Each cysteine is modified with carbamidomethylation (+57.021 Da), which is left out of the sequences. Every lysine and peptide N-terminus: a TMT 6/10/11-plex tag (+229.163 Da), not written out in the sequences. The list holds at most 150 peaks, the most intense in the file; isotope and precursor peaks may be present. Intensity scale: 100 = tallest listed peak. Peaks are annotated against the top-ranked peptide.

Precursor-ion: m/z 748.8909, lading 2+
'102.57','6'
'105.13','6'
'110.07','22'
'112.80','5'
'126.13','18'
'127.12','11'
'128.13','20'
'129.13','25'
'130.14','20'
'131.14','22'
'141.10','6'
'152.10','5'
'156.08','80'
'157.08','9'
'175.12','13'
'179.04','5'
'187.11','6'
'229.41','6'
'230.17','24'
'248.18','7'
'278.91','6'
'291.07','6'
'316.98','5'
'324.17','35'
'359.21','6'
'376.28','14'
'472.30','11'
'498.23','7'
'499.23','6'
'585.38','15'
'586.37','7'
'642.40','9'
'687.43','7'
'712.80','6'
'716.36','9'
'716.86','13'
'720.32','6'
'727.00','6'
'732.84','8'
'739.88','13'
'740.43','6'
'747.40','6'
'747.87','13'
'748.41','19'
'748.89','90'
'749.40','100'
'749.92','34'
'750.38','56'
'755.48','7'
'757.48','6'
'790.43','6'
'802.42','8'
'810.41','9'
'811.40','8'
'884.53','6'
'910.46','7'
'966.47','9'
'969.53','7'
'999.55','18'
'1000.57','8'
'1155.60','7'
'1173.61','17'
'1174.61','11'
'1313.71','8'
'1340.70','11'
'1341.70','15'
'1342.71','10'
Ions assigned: 156.08 = y1 +H; 324.17 = y3 +PA; 498.23 = y5 +SS; 359.21 = b1 +E; 472.30 = b2 +L; 585.38 = b3 +L; 642.40 = b4 +G; 755.48 = b5 +L; 884.53 = b6 +E; 999.55 = b7 +D; 1173.61 = b9 +SS; 1341.70 = b11 +PA; 1155.60 = b9-H2O; 1313.71 = a11; 739.88 = prec-H2O 2+; 748.89 = prec 2+; 110.07 = imm H; 230.17 = whole tag; 126.13 = reporter ion; 127.12 = reporter ion; 128.13 = reporter ion; 129.13 = reporter ion; 130.14 = reporter ion; 131.14 = reporter ion; 157.08 = y1 13C; 1174.61 = b9 13C; 1342.71 = b11 13C
Shortlist:
#1 ELLGLEDSSPAH (near certain, 99%)
Mods: only the fixed ones
Theoretical neutral mass: 1495.7721 Da
Cleavages seen: 9 of 11
Order not shown by the fragments: P10-A11

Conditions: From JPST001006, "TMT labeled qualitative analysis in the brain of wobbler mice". The sample analysed here came from Mus musculus. Experimental condition: material: brain; tmt mix: wobbler and wild type; fraction: 5. The proteins underwent trypsin digestion. Instrument | Q Exactive.